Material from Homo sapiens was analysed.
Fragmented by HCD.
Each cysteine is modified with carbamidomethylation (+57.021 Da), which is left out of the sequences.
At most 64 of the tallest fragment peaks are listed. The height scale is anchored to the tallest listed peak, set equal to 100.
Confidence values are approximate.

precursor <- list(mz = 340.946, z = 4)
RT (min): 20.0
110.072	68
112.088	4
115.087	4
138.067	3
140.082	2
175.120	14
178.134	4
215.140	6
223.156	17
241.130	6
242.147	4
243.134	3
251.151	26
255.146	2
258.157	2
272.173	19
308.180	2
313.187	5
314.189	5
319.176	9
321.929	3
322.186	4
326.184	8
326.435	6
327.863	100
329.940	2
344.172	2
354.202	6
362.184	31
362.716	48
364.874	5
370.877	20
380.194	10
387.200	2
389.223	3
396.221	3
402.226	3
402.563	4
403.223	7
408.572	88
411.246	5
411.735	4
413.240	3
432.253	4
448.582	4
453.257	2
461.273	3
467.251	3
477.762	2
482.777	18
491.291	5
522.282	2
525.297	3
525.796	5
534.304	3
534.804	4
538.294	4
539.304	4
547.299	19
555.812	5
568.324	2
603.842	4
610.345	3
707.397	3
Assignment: HLETRPAQRPR (0.99)
Calculated mass: 1359.7484 Da; Explained intensity: 84%; Protein match: Tyrosine 3-monooxygenase (TH, P07101); Species: Homo sapiens; Measured neutral mass: 1359.755 Da; Order not fixed by the main ion series: T4-R5
Ions assigned:
175.120,y1
272.173,y2
314.189,y5^2
362.716,y6^2
242.147,y6^3
491.291,y8^2
327.863,y8^3
555.812,y9^2
370.877,y9^3
408.572,y10^3
251.151,b2
380.194,b3
319.176,b5^2
403.223,b7^2
467.251,b8^2
396.221,b10^3
255.146,y2-17
411.246,y3-17
539.304,y4-17
610.345,y5-17
707.397,y6-17
354.202,y6-17^2
432.253,y7-17^2
482.777,y8-17^2
547.299,y9-17^2
603.842,y10-17^2
362.184,b3-18
223.156,a2
215.140,int(LE-28)
243.134,int(LE)
258.157,int(TR)
387.200,int(ETR)
453.257,int(RPAQ)
110.072,immonium H
112.088,immonium R-17